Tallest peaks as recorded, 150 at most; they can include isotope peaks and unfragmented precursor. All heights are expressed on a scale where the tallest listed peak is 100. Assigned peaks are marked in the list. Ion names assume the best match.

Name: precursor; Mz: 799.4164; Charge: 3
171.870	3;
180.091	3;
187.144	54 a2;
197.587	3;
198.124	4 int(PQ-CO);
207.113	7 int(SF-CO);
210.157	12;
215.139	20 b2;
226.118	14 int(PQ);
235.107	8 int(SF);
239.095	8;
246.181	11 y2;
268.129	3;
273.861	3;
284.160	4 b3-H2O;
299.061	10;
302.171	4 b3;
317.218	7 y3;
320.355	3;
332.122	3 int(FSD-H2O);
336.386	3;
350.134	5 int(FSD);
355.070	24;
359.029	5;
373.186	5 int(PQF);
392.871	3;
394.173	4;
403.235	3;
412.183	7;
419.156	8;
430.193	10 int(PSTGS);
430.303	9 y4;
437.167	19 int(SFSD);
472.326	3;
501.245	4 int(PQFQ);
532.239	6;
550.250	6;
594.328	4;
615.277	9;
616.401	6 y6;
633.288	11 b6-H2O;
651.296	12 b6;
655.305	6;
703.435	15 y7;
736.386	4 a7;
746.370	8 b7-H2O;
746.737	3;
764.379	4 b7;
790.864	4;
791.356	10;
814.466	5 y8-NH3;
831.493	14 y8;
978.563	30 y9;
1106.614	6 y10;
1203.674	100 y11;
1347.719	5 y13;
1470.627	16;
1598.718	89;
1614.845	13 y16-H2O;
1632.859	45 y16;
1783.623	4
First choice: TISFSDIPSTGSPQFQSSVLAVK
Posterior probability: 99%
PTMs: none
Formula: C107H170N26O36
Explained intensity: 64%
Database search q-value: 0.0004
Taxon: Nitrososphaera viennensis

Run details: The sample derives from Nitrososphaera viennensis EN76. Conditions of this sample: strain: EN76; material: membrane fraction; medium: freshwater medium with ammonium chloride and pyruvate; setting: continuous bioreactor culture; extract: n-dodecyl-beta-D-maltoside solubilised membrane proteins, gel bands. Digestion enzyme: trypsin. What were the spectra measured on? Q Exactive HF. Fragment m/z values are singly charged equivalents where a charge could be assigned, and as recorded otherwise.